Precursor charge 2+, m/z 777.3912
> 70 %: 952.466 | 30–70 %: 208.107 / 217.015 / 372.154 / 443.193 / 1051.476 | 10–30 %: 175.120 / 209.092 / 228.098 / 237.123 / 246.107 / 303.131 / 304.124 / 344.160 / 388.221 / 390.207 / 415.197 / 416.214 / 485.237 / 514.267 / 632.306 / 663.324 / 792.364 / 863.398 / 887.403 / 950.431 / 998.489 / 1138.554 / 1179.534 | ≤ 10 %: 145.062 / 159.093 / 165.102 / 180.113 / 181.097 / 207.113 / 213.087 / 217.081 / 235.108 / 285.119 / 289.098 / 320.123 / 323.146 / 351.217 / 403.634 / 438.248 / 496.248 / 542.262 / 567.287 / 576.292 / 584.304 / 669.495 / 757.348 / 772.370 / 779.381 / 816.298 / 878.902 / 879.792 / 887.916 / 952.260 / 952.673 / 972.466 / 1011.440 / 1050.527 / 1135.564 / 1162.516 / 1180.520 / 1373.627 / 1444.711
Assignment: [Carbamidomethyl]-STGISVPGPMGPSGPR
ID confidence: 0.40
Not ruled out: another sequence or form (0.60)
Peak annotations:
b1: 145.062
y1: 175.120
b2-H2O: 228.098
b2: 246.107
b3-H2O: 285.119
b3: 303.131
a4: 388.221
b4: 416.214
b5-H2O: 485.237
y5-NH3: 496.248
b6-H2O: 584.304
y10: 952.466
b12: 1138.554

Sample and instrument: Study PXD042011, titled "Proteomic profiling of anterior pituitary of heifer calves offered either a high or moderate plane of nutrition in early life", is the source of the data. The specimen is from Bos taurus. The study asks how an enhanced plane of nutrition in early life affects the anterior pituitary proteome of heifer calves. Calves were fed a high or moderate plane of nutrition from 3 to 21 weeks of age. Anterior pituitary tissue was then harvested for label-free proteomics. Conditions of this sample: material: anterior pituitary; treatment: high plane of nutrition; time: 21 weeks of age. Protease: trypsin. Instrument: Q Exactive HF (fragmentation by HCD).